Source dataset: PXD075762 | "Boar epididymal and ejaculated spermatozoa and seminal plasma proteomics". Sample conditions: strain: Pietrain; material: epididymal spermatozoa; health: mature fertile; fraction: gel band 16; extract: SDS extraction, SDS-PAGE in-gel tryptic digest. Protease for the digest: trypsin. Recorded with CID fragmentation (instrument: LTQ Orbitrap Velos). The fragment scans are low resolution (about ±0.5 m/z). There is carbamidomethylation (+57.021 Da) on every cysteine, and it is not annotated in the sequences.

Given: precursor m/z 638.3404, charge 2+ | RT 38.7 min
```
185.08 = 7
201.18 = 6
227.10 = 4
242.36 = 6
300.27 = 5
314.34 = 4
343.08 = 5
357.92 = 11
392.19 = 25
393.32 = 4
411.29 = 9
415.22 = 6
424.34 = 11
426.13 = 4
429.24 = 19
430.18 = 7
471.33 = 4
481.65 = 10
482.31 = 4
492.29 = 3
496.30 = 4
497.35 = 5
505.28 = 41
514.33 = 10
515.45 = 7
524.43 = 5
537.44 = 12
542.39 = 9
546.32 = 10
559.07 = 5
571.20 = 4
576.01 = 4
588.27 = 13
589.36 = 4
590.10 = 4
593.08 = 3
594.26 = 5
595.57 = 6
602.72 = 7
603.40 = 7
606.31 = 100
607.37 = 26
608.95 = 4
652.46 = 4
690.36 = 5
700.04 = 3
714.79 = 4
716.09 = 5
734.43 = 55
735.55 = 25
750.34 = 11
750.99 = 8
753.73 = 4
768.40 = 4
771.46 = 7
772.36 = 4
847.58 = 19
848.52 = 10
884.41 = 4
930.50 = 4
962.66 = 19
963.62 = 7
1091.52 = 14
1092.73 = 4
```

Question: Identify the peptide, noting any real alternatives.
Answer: ALEDLKTLGCR
Estimated confidence: almost certain, 99%

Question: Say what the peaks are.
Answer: b2 = 185.08, b3 = 314.34, y3 = 392.19, y3 M+1 = 393.32, b4-H2O = 411.29, y7^2+ = 424.34, b4 = 429.24, b4 M+1 = 430.18, y8^2+ = 481.65, y4 = 505.28, a5 = 514.33, y9-H2O^2+ = 537.44, b5 = 542.39, y9^2+ = 546.32, y5-H2O = 588.27, y5 = 606.31, y5 M+1 = 607.37, b6-H2O = 652.46, y6 = 734.43, y6 M+1 = 735.55, b7 = 771.46, b7 M+1 = 772.36, y7 = 847.58, y7 M+1 = 848.52, b8 = 884.41, y8 = 962.66, y8 M+1 = 963.62, y9 = 1091.52

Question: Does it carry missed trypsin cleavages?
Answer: Missed cleavage count: 1; located after K6.

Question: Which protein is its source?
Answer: Amine oxidase (IL4I1, A0A8D0TQD1), residues 199 to 209.